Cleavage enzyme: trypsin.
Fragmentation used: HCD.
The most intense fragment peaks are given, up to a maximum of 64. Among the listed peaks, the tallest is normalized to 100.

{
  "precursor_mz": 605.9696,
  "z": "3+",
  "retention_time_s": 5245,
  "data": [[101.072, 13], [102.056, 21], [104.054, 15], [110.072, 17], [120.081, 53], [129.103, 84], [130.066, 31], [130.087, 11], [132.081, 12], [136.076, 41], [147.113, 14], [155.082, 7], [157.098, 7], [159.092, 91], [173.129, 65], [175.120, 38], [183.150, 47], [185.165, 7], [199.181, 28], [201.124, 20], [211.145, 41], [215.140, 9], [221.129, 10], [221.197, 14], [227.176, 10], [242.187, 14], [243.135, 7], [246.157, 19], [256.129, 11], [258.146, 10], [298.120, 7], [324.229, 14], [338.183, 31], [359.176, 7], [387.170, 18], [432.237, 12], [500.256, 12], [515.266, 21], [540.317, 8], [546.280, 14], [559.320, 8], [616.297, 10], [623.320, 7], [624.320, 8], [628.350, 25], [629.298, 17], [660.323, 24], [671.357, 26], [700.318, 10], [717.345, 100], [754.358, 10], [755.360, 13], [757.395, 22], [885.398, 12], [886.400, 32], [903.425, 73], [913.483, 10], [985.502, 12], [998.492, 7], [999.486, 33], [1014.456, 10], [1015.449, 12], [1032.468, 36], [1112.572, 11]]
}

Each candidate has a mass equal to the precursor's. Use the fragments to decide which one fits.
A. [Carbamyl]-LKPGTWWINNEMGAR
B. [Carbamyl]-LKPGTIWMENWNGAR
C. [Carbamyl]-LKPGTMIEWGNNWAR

C, i.e. [Carbamyl]-LKPGTMIEWGNNWAR. For the b and y ions, the match counts are 4 for A, 6 for B and 13 for C.

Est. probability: 0.99
Matched peaks: 175.12 [y1]; 246.16 [y2]; 432.24 [y3]; 546.28 [y4]; 660.32 [y5]; 717.35 [y6]; 359.18 [y6++]; 903.43 [y7]; 1032.47 [y8]; 157.10 [b1]; 540.32 [b5]; 671.36 [b6]; 913.48 [b8]; 700.32 [y6-NH3]; 886.40 [y7-NH3]; 1014.46 [y8-H2O]; 1015.45 [y8-NH3]; 129.10 [a1]; 155.08 [internal PG]; 215.14 [internal IE-CO]; 243.14 [internal IE]; 256.13 [internal PGT]; 387.17 [internal PGTM]; 500.26 [internal PGTMI]; 629.30 [internal PGTMIE]; 102.06 [imm E]; 104.05 [imm M]; 159.09 [imm W]